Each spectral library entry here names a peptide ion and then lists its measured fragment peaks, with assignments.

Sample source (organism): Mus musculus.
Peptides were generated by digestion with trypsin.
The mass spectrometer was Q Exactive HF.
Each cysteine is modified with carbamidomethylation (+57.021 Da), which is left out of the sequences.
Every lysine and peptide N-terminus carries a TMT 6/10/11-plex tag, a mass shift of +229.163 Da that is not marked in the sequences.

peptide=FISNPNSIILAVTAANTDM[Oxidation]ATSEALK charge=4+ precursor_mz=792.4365
120.081; 4 F immonium / 167.082; 5 / 171.076; 4 / 173.092; 9 internal TA / 183.113; 5 internal IS-H2O / 184.108; 5 internal NP-CO / 185.129; 5 internal LA / 199.181; 7 internal II-CO / 201.124; 5 internal IS / 212.103; 19 internal NP
216.098; 5 internal NT / 217.082; 6 internal TD / 219.080; 4 internal M[Oxidation]A / 227.175; 13 internal II / 230.170; 40 whole tag / 244.130; 4 internal TAA / 254.151; 7 internal AVT-H2O / 263.070; 6 internal DM[Oxidation] / 272.160; 6 internal AVT / 281.125; 22 internal SNP-H2O
299.135; 10 internal SNP / 343.254; 6 / 376.276; 99 y1 / 377.240; 9 b1 / 394.729; 5 / 429.239; 7 / 443.239; 5 / 451.751; 11 / 472.756; 4 / 477.749; 14
486.262; 60 / 489.361; 59 y2 / 490.323; 14 b2 / 495.267; 52 / 520.791; 5 / 528.807; 7 / 529.298; 8 / 533.797; 5 / 542.804; 35 / 551.809; 6
559.344; 7 b3-H2O / 560.398; 47 y3 / 577.356; 14 b3 / 608.352; 12 / 663.406; 8 a4 / 671.430; 5 y4-H2O / 673.387; 10 b4-H2O / 689.441; 21 y4 / 691.399; 100 b4 / 776.474; 35 y5
877.520; 23 y6 / 902.495; 11 b6 / 930.545; 4 y7-H2O / 948.558; 14 y7 / 971.517; 49 b7-H2O / 989.527; 35 b7 / 1031.589; 7 y8-CH4SO / 1074.610; 5 a8 / 1084.599; 7 b8-H2O / 1085.593; 7 b8-NH3
1102.611; 26 b8 / 1146.626; 7 y9-CH4SO / 1215.701; 11 b9 / 1328.772; 5 b10
Est. probability: 99%

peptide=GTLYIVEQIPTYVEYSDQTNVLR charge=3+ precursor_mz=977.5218
101.072; 17 Q immonium / 102.056; 16 E immonium / 104.054; 13 / 110.072; 28 / 113.072; 16 / 120.081; 96 / 136.076; 28 Y immonium / 161.075; 15 / 167.082; 23 / 171.113; 14
175.119; 23 y1 / 181.097; 20 / 185.092; 19 / 189.070; 19 / 199.072; 9 / 199.108; 17 / 229.119; 18 / 230.171; 72 whole tag / 231.098; 10 / 233.165; 9
240.098; 15 / 261.090; 10 / 270.109; 9 / 273.213; 15 / 276.135; 17 / 279.109; 83 / 288.120; 9 / 301.208; 38 / 314.151; 23 / 328.150; 9
332.161; 22 / 344.161; 14 / 376.276; 67 / 380.156; 9 / 417.251; 9 / 473.330; 11 a3 / 475.345; 32 / 501.324; 28 b3 / 509.201; 15 / 527.303; 21
588.430; 22 / 628.352; 49 / 636.393; 13 a4 / 638.243; 11 / 664.388; 95 b4 / 713.445; 18 / 723.425; 10 / 730.423; 28 y6 / 741.437; 100 / 777.473; 96 b5
860.511; 15 / 876.542; 38 b6 / 888.506; 64 / 905.531; 20 / 932.483; 11 y8 / 945.588; 9 / 988.572; 20 / 1005.585; 28 b7 / 1016.564; 86 / 1022.611; 10
1095.545; 16 y9 / 1133.644; 22 b8 / 1224.591; 12 y10 / 1684.820; 14 y14
Est. probability: 99%

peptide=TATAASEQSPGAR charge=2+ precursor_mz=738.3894
110.072; 72 / 112.087; 16 R-NH3 immonium / 115.087; 9 / 116.071; 10 / 155.082; 13 internal PG / 158.093; 21 y1-NH3 / 171.076; 8 / 173.150; 11 / 175.119; 93 y1 / 176.160; 14
186.153; 9 / 188.160; 9 / 209.140; 9 / 214.639; 6 / 226.119; 18 internal PGA / 229.082; 8 / 230.170; 100 whole tag / 237.135; 19 / 243.145; 8 / 286.151; 8 y3-NH3
287.192; 13 / 303.224; 17 a1 / 331.218; 36 b1 / 340.199; 9 / 365.194; 10 / 374.261; 12 a2 / 383.204; 53 y4-NH3 / 394.220; 21 / 400.231; 27 y4 / 402.255; 23 b2
465.210; 57 / 470.237; 8 y5-NH3 / 475.309; 8 a3 / 487.262; 10 y5 / 503.302; 26 b3 / 546.345; 11 a4 / 564.279; 10 y12-H2O 2+ / 574.342; 31 b4 / 598.298; 8 y6-NH3 / 615.322; 26 y6
638.374; 34 / 645.378; 29 b5 / 714.397; 8 b6-H2O / 721.367; 14 / 729.380; 8 parent-H2O 2+ / 732.412; 20 b6 / 831.398; 11 y8 / 843.443; 9 b7-H2O / 861.452; 28 b7 / 878.482; 8
902.436; 20 y9 / 973.471; 23 y10 / 989.513; 17 b8 / 1074.520; 15 y11 / 1076.542; 9 b9 / 1081.601; 9 / 1145.562; 23 y12 / 1246.608; 18 / 1300.621; 9 / 1303.630; 12
1317.643; 23 / 1318.642; 49 / 1320.655; 33 / 1321.652; 45
Est. probability: 99%